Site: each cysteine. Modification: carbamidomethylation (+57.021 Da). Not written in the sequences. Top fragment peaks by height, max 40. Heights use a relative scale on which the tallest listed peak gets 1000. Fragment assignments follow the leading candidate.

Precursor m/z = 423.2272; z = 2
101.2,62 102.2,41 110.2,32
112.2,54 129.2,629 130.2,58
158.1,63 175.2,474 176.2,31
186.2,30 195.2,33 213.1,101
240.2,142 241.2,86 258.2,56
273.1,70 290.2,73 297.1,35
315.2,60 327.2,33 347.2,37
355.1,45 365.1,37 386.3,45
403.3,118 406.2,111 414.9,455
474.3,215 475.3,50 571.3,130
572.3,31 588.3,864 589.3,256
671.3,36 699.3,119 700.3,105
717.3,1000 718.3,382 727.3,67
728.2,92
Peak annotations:
y1 +R: 175.2
y2 +D: 290.2
y3 +I: 403.3
y4 +A: 474.3
y5 +N: 588.3
y6 +E: 717.3
b2 +KE: 258.2
b6: 671.3
y1-NH3: 158.1
y2-NH3: 273.1
y3-NH3: 386.3
y5-NH3: 571.3
y6-H2O: 699.3
b2-H2O: 240.2
b3-NH3: 355.1
b4-H2O++: 213.1
a1: 101.2
y4 isotope: 475.3
y5-NH3 isotope: 572.3
y5 isotope: 589.3
y6 isotope: 718.3
Top hit: KENAIDR
Reliability: 50%
Next best: KENALDR, probability 50%
The sequence fits with Ile and with Leu.
Observed mass: 844.440 Da

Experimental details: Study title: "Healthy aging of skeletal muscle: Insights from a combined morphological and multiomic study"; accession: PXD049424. Biological source: Homo sapiens. The sample: material: skeletal muscle biopsy; clinical group: healthy (no neuromuscular disorder); extract: whole tissue protein lysate, tryptic digest. Protein digestion was performed with trypsin. Instrument and fragmentation method: Orbitrap Fusion Lumos, HCD. Low-resolution MS/MS; allow 0.5 m/z on fragment masses.